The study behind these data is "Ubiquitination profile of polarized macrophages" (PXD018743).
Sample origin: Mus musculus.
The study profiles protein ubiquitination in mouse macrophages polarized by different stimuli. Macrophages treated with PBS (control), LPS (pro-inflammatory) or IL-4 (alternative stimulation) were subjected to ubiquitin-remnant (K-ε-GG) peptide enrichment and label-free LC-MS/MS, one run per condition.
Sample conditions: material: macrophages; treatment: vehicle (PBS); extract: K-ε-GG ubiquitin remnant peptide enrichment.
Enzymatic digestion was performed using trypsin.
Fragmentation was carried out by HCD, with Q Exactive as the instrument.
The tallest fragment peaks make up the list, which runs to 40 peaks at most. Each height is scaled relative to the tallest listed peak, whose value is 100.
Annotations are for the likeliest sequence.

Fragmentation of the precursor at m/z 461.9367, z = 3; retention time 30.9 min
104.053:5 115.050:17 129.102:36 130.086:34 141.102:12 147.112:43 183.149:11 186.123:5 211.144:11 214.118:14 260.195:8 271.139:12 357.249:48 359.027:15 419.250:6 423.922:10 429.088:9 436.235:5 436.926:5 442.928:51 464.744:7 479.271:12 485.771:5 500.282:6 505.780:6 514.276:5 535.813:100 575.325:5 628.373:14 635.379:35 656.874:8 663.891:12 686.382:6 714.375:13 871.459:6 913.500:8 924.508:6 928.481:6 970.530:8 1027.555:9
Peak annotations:
* 147.112 = y1
* 260.195 = y2
* 357.249 = y3
* 479.271 = y8++
* 535.813 = y9++
* 656.874 = y10++
* 928.481 = b7
* 464.744 = b7++
* 1027.555 = b8
* 514.276 = b8++
* 129.102 = y1-H2O
* 130.086 = y1-NH3
* 183.149 = int PL-CO
* 211.144 = int PL
Leading candidate: AK[GG]LRDETVPLK [0.99]
Modified residues: a diglycine remnant of ubiquitin on K2 | Molecular formula: C60H106N18O19 | Theoretical neutral mass: 1382.7882 Da | Precursor error: +0.1 ppm | Intensity explained: 53% | Species: Mus musculus | Precursor neutral mass: 1382.788 Da | Residues the ladder does not order: R4-T7